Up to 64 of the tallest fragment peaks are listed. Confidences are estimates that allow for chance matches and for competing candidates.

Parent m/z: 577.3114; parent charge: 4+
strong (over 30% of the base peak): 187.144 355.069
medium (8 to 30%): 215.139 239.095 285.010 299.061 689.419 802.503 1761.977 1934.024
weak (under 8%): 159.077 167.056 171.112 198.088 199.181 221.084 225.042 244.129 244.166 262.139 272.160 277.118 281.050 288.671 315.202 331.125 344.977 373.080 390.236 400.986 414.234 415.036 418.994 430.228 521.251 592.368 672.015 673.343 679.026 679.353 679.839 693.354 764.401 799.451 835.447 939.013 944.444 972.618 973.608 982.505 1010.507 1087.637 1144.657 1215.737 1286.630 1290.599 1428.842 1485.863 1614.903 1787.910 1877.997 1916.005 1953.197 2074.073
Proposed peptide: TLGTGDFE[+57.0215]NVKDGLLISVKDK (tentative, 50%) / TLGTGDFENVKD[+57.0215]GLLISVKDK (speculative, 10%) / TLGTGDFENVK[+57.0215]DGLLISVKDK (speculative, 5%) / none of these (speculative, 35%)
Neutral mass: 2305.216 Da
Fragment matches under the best match:
262.139: y2
390.236: y3
288.671: y5^2+
689.419: y6
802.503: y7
972.618: y9
1087.637: y10
1215.737: y11
1428.842: y13
1614.903: y14
1761.977: y15
939.013: y16^2+
1934.024: y17
679.026: y18^3+
215.139: b2
272.160: b3
430.228: b5
244.129: y2-H2O
799.451: y14-NH3^2+
1916.005: y17-H2O
2074.073: y19-H2O
187.144: a2
244.166: a3
159.077: internal GT
171.112: internal LG
315.202: internal SVK
331.125: internal GTGD
414.234: internal KDGL

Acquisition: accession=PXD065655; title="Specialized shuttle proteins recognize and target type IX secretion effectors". The sample was prepared from Flavobacterium johnsoniae. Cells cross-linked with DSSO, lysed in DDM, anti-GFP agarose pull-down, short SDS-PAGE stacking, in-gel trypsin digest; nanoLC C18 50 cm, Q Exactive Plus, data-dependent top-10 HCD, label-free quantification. Sample conditions: strain: CJ1827 (streptomycin-resistant derivative of ATCC 17061); material: cell lysate; medium: Casitone Yeast Extract (CYE); extract: anti-GFP co-immunoprecipitation after DSSO cross-linking. enzyme=trypsin. Measured on Q Exactive Plus. The peak lists were processed by MaxQuant, which moves fragments of known charge to their 1+ m/z.